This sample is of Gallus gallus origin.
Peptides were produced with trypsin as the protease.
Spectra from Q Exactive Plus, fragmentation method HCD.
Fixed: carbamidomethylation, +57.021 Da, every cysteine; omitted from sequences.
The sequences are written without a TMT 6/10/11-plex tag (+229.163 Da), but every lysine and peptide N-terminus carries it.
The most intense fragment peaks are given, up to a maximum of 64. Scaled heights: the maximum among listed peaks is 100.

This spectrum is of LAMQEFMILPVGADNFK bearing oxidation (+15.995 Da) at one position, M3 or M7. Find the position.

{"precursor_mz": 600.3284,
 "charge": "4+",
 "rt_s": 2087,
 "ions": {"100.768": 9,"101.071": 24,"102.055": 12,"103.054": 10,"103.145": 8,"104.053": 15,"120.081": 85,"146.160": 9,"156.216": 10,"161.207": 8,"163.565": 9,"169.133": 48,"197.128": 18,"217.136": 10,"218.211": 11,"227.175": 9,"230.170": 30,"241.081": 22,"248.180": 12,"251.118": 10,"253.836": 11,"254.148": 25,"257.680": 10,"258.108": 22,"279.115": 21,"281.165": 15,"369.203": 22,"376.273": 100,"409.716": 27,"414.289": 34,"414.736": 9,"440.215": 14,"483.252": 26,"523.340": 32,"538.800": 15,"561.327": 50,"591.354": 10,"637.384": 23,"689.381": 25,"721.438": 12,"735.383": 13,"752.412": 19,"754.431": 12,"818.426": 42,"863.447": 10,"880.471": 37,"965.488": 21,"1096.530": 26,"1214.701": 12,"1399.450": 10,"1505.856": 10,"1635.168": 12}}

Putting the modification on M3 matches b(3) at 561.327, b(4) at 689.381 and b(5) at 818.426; putting it on M7 does not. So it is M3: LAM(+15.99)QEFMILPVGADNFK.

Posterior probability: 99%
Ion assignments: immonium Q 101.071, immonium E 102.055, immonium M 104.053, immonium F 120.081, internal-PV-CO 169.133, internal-PV 197.128, internal-IL 227.175, tag ion 230.170, internal-FM-CO 251.118, internal-PVG 254.148, internal-QE 258.108, internal-FM 279.115, y(1) 376.273, b(2) 414.289, internal-PVGAD 440.215, y(2) 523.340, y(8)++ 538.800, b(3) 561.327, y(3) 637.384, b(4) 689.381, y(4)-NH3 735.383, y(4) 752.412, b(5)-CH4SO 754.431, b(5) 818.426, y(6)-NH3 863.447, y(6) 880.471, b(6) 965.488, b(7) 1096.530